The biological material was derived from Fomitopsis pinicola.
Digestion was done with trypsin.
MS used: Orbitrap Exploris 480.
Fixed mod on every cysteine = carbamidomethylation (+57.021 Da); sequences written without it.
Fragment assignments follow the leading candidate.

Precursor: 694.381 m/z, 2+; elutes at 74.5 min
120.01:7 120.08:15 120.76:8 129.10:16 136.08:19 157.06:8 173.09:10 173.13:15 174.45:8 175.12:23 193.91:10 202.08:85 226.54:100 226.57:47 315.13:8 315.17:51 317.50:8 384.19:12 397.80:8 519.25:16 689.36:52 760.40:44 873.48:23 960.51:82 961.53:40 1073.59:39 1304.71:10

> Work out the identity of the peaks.
202.08  b2
960.51  y10
689.36  y7
315.17  b3
760.40  y8
1073.59  y11
873.48  y9
175.12  y1
519.25  y5

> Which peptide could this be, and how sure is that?
SNILSLAGITGGER
Certainty: confident

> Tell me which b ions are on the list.
b2 and b3.

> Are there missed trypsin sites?
Count: 0.

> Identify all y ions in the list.
y1, y5, y7, y8, y9, y10 and y11.